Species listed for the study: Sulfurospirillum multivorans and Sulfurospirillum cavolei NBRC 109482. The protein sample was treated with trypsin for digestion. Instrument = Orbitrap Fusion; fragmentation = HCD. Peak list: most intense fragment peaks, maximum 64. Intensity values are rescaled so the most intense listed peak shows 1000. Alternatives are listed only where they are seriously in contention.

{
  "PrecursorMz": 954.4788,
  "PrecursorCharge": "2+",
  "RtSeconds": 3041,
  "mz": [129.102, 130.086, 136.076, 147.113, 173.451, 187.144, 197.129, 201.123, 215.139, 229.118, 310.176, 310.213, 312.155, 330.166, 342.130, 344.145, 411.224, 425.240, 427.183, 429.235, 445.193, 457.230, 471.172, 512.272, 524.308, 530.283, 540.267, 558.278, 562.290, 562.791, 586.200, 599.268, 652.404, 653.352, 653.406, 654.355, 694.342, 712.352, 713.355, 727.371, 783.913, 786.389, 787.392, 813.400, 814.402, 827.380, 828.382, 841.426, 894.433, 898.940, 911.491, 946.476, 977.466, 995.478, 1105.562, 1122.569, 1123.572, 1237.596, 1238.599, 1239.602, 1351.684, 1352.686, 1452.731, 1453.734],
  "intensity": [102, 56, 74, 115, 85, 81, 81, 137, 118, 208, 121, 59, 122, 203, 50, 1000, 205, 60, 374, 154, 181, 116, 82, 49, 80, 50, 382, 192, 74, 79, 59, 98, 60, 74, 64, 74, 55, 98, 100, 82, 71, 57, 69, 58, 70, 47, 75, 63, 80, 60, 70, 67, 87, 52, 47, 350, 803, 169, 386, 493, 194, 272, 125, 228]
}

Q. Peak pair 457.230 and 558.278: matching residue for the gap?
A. The residue mass of threonine (T) is 101.048, which matches the gap of 101.048.

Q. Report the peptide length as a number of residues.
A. 16 residues long.

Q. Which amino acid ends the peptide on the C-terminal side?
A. K, that is, lysine.

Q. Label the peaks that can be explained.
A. 129.102 [y1-H2O] | 130.086 [y1-NH3] | 136.076 [immonium Y] | 147.113 [y1] | 201.123 [a2] | 229.118 [b2] | 310.176 [y2] | 312.155 [internal DLT-H2O] | 330.166 [internal DLT] | 342.130 [internal PDE] | 344.145 [b3] | 411.224 [y3] | 429.235 [a4] | 445.193 [internal DDLT] | 457.230 [b4] | 471.172 [internal PDEE] | 524.308 [y4] | 530.283 [a5] | 540.267 [b5-H2O] | 558.278 [b5] | 599.268 [internal PDEEK] | 652.404 [y5] | 653.352 [b6-H2O] | 712.352 [internal PDEEKI] | 786.389 [b7] | 1122.569 [y9] | 1237.596 [y10]

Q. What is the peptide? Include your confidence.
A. IDDLTIDPDEEKITYK
Estimated confidence: 0.99